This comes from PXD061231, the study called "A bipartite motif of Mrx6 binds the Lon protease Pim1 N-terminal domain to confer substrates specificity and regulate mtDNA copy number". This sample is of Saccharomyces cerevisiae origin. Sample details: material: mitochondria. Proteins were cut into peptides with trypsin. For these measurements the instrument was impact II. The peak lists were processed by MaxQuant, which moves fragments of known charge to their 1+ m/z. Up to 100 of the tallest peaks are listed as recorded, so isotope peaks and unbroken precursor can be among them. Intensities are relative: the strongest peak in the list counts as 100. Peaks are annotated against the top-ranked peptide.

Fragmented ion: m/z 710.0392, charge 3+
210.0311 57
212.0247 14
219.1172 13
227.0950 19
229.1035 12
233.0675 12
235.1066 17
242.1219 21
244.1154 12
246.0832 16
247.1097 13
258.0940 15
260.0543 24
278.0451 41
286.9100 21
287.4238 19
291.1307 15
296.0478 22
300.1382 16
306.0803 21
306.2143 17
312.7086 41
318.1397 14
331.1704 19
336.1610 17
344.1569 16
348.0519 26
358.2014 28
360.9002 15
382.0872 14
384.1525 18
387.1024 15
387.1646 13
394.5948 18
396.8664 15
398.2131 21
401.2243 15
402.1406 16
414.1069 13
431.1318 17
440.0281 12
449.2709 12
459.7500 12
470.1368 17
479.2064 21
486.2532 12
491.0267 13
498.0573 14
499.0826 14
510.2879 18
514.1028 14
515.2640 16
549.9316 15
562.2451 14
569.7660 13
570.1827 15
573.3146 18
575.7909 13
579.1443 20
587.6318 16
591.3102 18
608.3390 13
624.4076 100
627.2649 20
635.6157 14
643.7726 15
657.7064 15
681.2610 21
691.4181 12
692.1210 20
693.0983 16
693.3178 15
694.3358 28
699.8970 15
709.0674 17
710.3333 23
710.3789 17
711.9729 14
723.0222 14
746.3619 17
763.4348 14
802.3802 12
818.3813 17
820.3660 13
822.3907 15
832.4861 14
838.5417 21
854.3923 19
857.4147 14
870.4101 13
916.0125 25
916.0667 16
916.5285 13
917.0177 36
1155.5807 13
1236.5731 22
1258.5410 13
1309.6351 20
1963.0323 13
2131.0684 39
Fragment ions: 624.4076 y6 | 312.7086 y6(2+) | 681.2610 b5 | 838.5417 y8
Call: LYDEC(cam)LYVAYTLPLLPGK
Probability correct: 60%
Other contenders: none close
Observed mass: 2127.096 Da